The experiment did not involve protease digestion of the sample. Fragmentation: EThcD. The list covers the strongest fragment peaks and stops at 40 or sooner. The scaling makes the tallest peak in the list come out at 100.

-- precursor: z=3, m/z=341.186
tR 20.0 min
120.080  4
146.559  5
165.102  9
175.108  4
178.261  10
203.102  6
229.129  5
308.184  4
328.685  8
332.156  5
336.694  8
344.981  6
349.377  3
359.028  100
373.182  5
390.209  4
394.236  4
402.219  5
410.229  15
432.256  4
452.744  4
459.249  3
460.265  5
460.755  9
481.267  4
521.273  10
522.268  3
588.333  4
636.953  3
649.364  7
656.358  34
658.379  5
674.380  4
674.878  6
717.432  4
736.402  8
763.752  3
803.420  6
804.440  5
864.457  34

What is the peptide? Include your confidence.
TTFGPKSQR
Match confidence: confident

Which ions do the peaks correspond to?
y3: 390.21
y5++: 308.18
y6++: 336.69
y7++: 410.23
y8++: 460.76
z6: 656.36
z6++: 328.69
z7: 803.42
z7++: 402.22
z8++: 452.74
b2: 203.10
c5: 521.27
c6: 649.36
c7: 736.40
c8: 864.46
y3-NH3: 373.18
z7+H: 804.44
b3-H2O: 332.16
a2: 175.11
Imm-F: 120.08

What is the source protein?
Nucleolar GTP-binding protein 2 (GNL2, Q13823), residues 142 to 150.

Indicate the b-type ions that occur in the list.
b2.

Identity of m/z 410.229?
The peak at m/z 410.229 is the ion y7++, which here means the last 7 residues (FGPKSQR), charge 2+.